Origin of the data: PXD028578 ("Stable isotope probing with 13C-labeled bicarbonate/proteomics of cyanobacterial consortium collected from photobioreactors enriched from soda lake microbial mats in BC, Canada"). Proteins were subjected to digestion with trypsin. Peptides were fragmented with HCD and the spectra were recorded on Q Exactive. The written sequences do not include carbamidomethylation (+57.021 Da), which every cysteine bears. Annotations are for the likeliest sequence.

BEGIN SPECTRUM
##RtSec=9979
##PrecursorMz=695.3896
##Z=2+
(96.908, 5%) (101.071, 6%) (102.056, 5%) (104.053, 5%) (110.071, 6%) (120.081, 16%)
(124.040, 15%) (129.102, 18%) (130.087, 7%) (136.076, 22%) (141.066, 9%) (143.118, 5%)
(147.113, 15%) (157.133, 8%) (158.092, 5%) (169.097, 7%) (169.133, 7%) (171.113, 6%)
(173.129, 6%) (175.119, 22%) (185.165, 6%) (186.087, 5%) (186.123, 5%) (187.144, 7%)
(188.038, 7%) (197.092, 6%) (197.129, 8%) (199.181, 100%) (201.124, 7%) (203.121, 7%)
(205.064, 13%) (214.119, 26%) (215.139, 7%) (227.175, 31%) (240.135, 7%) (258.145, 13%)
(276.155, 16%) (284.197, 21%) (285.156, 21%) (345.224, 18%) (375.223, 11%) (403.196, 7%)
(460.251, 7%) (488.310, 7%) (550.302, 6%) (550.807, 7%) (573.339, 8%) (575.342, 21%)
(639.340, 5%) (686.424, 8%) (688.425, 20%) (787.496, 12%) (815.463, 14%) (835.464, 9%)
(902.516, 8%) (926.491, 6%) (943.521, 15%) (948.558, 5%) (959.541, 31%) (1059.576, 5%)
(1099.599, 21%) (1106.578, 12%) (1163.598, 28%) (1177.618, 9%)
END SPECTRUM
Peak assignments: y(1) (147.113), y(2) (276.155), y(3) (375.223), y(4) (488.310), y(5) (575.342), y(6) (688.425), y(7) (787.496), y(8) (902.516), y(9) (959.541), y(10) (1106.578), y(11) (1163.598), b(2) (227.175), b(3) (284.197), y(1)-H2O (129.102), y(1)-NH3 (130.087), y(2)-H2O (258.145), y(11)-CH4SO (1099.599), a(2) (199.181), int LG-CO (143.118), int LG (171.113), int LS-CO (173.129), int LS (201.124), int GM(ox) (205.064), immonium E (102.056), immonium M (104.053)
Putative peptide: ILGM(ox)GDVLSLVEK, confident, 99%
Mods: oxidation on M4
Theoretical neutral mass: 1388.7585 Da
Explained intensity: 54%
Order taken from the database: none